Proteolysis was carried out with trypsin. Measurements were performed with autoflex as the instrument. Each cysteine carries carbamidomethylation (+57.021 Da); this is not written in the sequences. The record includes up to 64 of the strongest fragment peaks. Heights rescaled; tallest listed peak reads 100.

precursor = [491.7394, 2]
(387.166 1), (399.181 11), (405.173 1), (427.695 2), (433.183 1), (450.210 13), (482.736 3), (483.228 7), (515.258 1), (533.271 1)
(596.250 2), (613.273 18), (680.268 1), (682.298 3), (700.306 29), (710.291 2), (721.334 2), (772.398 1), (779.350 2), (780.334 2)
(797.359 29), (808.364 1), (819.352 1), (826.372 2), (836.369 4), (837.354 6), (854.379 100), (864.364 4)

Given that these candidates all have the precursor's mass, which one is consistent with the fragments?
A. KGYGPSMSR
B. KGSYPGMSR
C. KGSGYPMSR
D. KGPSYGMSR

D
Match counts for b and y ions: 6 for A, 8 for B, 6 for C and 10 for D.

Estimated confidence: 99%
Annotated peaks:
399.181	y7++
405.173	internal-GPSY
427.695	y8++
433.183	y4-NH3
450.210	y4
482.736	precursor-H2O++
483.228	precursor-NH3++
515.258	b5-H2O
533.271	b5
596.250	y5-NH3
613.273	y5
682.298	y6-H2O
700.306	y6
721.334	b7
779.350	y7-H2O
780.334	y7-NH3
797.359	y7
808.364	b8
836.369	y8-H2O
837.354	y8-NH3
854.379	y8